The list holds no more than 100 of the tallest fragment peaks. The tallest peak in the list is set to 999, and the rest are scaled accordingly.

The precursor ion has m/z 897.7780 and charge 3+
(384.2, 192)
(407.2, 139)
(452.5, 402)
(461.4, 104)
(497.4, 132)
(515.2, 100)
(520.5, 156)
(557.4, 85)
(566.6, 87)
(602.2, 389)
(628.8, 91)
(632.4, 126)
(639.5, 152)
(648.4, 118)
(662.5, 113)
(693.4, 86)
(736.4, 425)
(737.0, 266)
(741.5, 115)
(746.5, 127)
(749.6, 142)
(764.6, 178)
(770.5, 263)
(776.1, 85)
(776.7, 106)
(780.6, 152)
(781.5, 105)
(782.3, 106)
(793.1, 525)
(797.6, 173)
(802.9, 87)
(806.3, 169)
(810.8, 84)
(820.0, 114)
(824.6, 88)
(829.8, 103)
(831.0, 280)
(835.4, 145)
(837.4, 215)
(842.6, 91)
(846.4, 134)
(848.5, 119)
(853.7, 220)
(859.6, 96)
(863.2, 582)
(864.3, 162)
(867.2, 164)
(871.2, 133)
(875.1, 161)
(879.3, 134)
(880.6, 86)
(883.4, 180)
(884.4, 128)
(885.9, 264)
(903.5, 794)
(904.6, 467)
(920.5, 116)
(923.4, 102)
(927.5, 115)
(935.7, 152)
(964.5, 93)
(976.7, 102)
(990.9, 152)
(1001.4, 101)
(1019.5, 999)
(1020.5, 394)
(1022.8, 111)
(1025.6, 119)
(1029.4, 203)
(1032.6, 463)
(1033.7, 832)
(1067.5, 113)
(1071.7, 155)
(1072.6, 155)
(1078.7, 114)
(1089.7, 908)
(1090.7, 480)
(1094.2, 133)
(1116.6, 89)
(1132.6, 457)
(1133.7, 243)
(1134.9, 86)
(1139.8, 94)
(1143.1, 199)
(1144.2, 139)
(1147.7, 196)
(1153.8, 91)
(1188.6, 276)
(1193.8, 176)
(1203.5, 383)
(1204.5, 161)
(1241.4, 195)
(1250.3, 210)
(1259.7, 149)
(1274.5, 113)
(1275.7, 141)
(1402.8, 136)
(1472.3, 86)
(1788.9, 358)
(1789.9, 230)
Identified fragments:
y3 +TMR: 407.2
y4 +L: 520.5
y5 +Q: 648.4
y6 +T: 749.6
y8 +PG: 903.5
y8++: 452.5
y9 +E: 1032.6
y10 +G: 1089.7
y15++: 780.6
y19++: 964.5
b9: 920.5
b10 +V: 1019.5
b11 +I: 1132.6
b14 +AAQ: 1402.8
b18: 1788.9
b21++ +PGT: 1022.8
b23++ +QL: 1143.1
b24++ +T: 1193.8
y10-NH3: 1072.6
b16-H2O++: 793.1
b25-H2O++: 1250.3
a8: 835.4
y8 isotope: 904.6
b10 isotope: 1020.5
y10 isotope: 1090.7
b11 isotope: 1133.7
b18 isotope: 1789.9
Putative peptide: MVEM[+15.9949]GEAVGVIAAQSIGEPGTQLTMR
How sure: fair
Lower-ranked matches: M[+15.9949]VEMGEAVGVIAAQSIGEPGTQLTMR, speculative

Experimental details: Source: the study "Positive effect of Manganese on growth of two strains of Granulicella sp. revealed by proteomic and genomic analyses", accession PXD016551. The origin of the sample is Granulicella sp. Recorded for this sample: strain: 5B5; genome: CP046444; material: cells (cytosolic protein extract); time: day 4 of growth; medium: PSYL5 medium. The protease here was trypsin. The instrument was LTQ Orbitrap Velos, and the fragmentation method was CID. Fragment m/z values are accurate only to about 0.5.